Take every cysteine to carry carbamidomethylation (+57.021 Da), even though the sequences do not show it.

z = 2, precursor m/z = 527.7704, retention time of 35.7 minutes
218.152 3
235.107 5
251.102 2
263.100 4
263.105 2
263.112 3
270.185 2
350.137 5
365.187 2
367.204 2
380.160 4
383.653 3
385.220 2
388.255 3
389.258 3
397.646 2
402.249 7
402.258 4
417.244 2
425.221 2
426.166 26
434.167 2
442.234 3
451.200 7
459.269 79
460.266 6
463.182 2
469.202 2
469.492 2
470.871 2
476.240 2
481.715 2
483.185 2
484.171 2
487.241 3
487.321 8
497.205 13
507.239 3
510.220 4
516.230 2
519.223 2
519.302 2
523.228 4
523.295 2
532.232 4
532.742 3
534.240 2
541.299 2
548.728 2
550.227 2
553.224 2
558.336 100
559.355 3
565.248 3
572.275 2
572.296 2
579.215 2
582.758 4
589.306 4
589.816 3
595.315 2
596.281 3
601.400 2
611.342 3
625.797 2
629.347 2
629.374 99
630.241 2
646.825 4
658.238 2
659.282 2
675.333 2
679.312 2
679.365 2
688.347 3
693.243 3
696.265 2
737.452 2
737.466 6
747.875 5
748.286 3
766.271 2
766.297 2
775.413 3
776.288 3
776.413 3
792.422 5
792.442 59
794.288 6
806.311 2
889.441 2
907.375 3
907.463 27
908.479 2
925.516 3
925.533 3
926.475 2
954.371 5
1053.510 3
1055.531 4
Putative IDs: {"FDYAVGGLGR": "firm"}
Mods: none; Mass error: +1.8 ppm; Cleavages seen: 6 of 9; Organism: Chryseobacterium nematophagum; Order taken from the database: G7-R10
Fragment ions:
235.11,a2
263.10,b2
350.14,internal DYA
385.22,y4-NH3
402.25,y4
426.17,b3
442.23,y5-NH3
459.27,y5
497.21,b4
558.34,y6
596.28,b5
629.37,y7
775.41,y8-NH3
792.44,y8
889.44,y9-H2O
907.46,y9

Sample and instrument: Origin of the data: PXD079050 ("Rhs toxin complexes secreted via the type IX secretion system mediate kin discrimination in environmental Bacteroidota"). The origin of the sample is Chryseobacterium nematophagum. The sample: material: culture supernatant (secreted proteins); time: overnight culture; extract: TCA precipitation. The digesting enzyme was trypsin. The instrument used was timsTOF HT.